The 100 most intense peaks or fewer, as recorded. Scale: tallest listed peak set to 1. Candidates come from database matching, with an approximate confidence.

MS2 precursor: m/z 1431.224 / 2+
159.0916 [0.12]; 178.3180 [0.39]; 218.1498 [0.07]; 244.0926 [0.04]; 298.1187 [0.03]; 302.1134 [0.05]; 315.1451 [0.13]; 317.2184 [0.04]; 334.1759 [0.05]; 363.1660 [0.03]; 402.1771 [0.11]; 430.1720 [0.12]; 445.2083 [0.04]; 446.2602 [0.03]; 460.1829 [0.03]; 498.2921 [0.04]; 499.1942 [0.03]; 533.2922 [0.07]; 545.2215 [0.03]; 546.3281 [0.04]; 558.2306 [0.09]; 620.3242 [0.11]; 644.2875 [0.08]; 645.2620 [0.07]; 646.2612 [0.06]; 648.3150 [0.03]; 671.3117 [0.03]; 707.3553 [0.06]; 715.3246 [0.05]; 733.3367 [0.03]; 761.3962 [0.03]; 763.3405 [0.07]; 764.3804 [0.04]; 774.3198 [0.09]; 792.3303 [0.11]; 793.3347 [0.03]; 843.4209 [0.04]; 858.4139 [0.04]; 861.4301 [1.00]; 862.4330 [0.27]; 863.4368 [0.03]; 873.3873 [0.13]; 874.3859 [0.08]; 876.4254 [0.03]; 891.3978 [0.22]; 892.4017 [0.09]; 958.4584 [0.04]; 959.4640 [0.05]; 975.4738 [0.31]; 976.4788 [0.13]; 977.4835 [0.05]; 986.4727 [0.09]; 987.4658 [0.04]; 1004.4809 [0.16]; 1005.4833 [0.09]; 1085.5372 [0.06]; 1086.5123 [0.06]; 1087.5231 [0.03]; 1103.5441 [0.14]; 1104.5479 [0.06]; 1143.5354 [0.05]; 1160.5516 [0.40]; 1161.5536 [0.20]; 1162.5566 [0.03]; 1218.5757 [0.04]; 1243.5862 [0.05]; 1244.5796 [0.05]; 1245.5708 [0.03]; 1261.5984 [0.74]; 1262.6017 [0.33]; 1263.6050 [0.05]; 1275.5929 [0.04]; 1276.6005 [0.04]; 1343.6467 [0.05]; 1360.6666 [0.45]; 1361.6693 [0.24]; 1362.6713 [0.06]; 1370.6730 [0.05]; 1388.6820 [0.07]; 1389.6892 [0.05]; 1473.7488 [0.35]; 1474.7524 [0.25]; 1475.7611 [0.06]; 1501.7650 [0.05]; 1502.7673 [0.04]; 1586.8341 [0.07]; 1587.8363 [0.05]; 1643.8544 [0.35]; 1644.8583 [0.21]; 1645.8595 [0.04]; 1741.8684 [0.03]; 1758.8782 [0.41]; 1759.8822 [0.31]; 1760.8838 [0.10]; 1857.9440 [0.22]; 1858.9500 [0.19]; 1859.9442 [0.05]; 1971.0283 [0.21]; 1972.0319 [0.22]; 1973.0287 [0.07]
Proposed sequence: GADWQSFVLVDGLLVTGQNPGSSSEVAK, possible / GADWQSFVIVDGLLVTGQNPGSSSEVAK, possible
These differ only by I and L, which have the same mass.
Observed mass: 2860.433 Da
Fragment ions for the leading candidate:
159.09: imm. W
218.15: y2+
244.09: b3+
302.11: internal DW
315.15: internal WQ
317.22: y3+
334.18: internal SFV
363.17: internal QSF
402.18: a4+
430.17: b4+
446.26: y4+
533.29: y5+
545.22: internal PGSSSE
558.23: b5+
620.32: y6+
645.26: b6+
646.26: b6+ 13C
707.36: y7+
764.38: y8+
774.32: b7-H2O+
792.33: b7+
793.33: b7+ 13C
843.42: y9-H2O+
861.43: y9+
862.43: y9+ 13C
863.44: y9+ 13C2
873.39: b8-H2O+
874.39: b8-H2O+ 13C
891.40: b8+
892.40: b8+ 13C
975.47: y10+
976.48: y10+ 13C
977.48: y10+ 13C2
986.47: b9-H2O+
1004.48: b9+
1005.48: b9+ 13C
1085.54: b10-H2O+
1103.54: b10+
1104.55: b10+ 13C
1143.54: y12-NH3+
1160.55: y12+
1161.55: y12+ 13C
1162.56: y12+ 13C2
1218.58: b11+
1243.59: y13-H2O+
1244.58: y13-NH3+
1261.60: y13+
1262.60: y13+ 13C
1263.61: y13+ 13C2
1275.59: b12+
1276.60: b12+ 13C
1343.65: y14-NH3+
1360.67: y14+
1361.67: y14+ 13C
1362.67: y14+ 13C2
1370.67: b13-H2O+
1388.68: b13+
1389.69: b13+ 13C
1473.75: y15+
1474.75: y15+ 13C
1475.76: y15+ 13C2
1501.77: b14+
1502.77: b14+ 13C
1586.83: y16+
1587.84: y16+ 13C
1643.85: y17+
1644.86: y17+ 13C
1645.86: y17+ 13C2
1741.87: b17-NH3+
1857.94: y19+
1858.95: y19+ 13C
1859.94: y19+ 13C2
1971.03: y20+
1972.03: y20+ 13C
1973.03: y20+ 13C2

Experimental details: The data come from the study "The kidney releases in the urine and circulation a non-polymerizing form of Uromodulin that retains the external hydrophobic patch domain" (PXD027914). Conditions of this sample: organism: Homo sapiens; method: Orbitrap Fusion Lumos, trypsin digest, EThcD. The protease here was trypsin. Fragment ions were generated by HCD.